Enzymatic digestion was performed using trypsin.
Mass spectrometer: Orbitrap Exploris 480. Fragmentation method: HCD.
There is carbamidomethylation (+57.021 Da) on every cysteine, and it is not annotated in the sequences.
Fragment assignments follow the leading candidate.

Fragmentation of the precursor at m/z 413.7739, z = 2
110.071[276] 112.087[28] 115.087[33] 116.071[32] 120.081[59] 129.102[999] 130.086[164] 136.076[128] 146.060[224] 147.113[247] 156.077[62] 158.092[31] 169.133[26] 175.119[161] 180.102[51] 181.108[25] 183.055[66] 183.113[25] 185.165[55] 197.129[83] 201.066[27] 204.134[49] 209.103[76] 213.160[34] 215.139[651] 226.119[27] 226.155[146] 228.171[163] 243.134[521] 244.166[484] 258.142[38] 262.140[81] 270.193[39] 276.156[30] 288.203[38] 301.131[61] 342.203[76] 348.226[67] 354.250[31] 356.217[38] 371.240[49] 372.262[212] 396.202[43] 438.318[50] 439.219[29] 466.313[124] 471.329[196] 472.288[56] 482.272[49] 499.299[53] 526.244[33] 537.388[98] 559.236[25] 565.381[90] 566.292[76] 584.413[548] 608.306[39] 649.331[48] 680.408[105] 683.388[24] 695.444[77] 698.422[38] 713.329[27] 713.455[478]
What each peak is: y1-H2O (129.10), y1-NH3 (130.09), y1 (147.11), int(IV-CO) (185.17), int(IV) (213.16), a2 (215.14), y2-H2O (226.16), int(VK) (228.17), b2 (243.13), y2 (244.17), int(EIV) (342.20), y6-H2O^2 (348.23), y3-H2O (354.25), b3 (356.22), y3 (372.26), y4 (471.33), y5 (584.41), y6-H2O (695.44), y6 (713.46)
Interpretation: IEIVKPK - high
Mods: none
Calculated monoisotopic mass: 825.5324 Da
Precursor error: +1.0 ppm
Backbone bonds with an ion: 6 of 6
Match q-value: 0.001
Precursor neutral mass: 825.533 Da
Order not fixed by the main ion series: none